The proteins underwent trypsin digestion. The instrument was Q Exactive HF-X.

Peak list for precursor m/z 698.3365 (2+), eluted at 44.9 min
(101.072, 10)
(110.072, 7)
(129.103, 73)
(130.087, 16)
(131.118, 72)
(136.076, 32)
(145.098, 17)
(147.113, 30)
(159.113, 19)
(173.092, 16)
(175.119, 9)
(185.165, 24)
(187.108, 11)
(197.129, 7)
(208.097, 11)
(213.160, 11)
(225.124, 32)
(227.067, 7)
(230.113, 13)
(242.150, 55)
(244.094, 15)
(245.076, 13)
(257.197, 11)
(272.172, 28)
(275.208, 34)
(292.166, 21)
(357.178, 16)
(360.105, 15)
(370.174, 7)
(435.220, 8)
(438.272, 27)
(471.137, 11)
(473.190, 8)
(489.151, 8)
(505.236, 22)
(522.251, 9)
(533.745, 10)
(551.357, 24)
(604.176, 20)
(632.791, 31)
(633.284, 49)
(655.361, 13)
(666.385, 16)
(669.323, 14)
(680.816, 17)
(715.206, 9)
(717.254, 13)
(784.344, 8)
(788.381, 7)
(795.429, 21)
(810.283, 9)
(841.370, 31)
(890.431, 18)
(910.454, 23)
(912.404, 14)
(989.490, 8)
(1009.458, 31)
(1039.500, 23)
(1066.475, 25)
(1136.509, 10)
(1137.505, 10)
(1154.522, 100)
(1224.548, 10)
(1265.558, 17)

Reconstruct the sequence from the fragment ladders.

At charge 2+, a precursor m/z of 698.3365 gives a neutral mass of 1394.658 Da.

Beginning at water plus a proton (19.018), read the y ions from the C-terminus:
y1 147.113: +128.095 = K
y2 275.208: +128.095 = K
y3 438.272: +163.064 = Y
y4 551.357: +113.085 = L/I
y5 666.385: +115.028 = D
y6 795.429: +129.044 = E
y7 910.454: +115.025 = D
y8 1039.500: +129.046 = E
y9 1154.522: +115.022 = D
The last y ion falls 241.14 short of MH+, which corresponds to a mass that would fit L/I + Q

The b series is read from the N-terminus and starts from a proton (1.007):
b2 242.150: +241.143 = a mass that would fit L/I + Q
b3 357.178: +115.028 = D

Putting the steps together: {241.143}DEDEDLYKK. This is not a full sequence. Leu and Ile weigh the same, so both are written L.

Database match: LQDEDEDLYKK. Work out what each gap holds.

The gap of 241.143 is LQ, calculated 241.143.
The peptide's calculated mass is 1394.657 Da.

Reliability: 0.99
Matched peaks: y9 = 1154.522, y1-H2O = 129.103, b2 = 242.150, y10-NH3²⁺ = 633.284, y2 = 275.208, b2-NH3 = 225.124, imm. Y = 136.076, y10-H2O²⁺ = 632.791, y1 = 147.113, y3 = 438.272, y4 = 551.357, y7 = 910.454, y8 = 1039.500, y6 = 795.429, internal-YK = 292.166, y10-NH3 = 1265.558, b3 = 357.178, y1-NH3 = 130.087, y5 = 666.385, internal-QD = 244.094, internal-DED = 360.105, internal-DE = 245.076, y2-H2O = 257.197, y9-NH3 = 1137.505, imm. Q = 101.072, y9-H2O = 1136.509, internal-DEDE = 489.151, internal-DEDL = 473.190, internal-DE-H2O = 227.067